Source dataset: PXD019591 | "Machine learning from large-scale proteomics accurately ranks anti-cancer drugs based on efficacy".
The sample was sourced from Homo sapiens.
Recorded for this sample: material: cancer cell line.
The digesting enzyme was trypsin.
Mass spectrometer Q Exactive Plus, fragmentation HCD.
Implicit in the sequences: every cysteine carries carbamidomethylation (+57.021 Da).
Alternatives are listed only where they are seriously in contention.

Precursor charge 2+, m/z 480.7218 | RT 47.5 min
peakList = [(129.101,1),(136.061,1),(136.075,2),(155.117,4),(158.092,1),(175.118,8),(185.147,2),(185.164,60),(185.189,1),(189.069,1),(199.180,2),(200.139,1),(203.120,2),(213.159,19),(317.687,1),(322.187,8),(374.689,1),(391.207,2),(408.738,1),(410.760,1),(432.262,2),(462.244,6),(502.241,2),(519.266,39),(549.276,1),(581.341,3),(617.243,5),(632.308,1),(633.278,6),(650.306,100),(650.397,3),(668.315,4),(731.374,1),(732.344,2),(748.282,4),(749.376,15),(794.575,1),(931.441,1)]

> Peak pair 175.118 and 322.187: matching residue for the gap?
That is a gap of 147.069, so it matches phenylalanine (F) (residue mass 147.068).

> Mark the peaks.
  175.118 y1
  322.187 y2
  617.243 y5
  748.282 y6
  213.159 b2
  158.092 y1-NH3
  391.207 y3-H3PO4
  462.244 y4-H3PO4
  519.266 y5-H3PO4
  650.306 y6-H3PO4
  749.376 y7-H3PO4
  185.164 a2
  189.069 MG internal

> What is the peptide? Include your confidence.
1. IVMGAS(+79.97)FR | 99%

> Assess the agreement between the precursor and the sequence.
Computed m/z 480.7223, giving -1.0 ppm error.

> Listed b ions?
b2.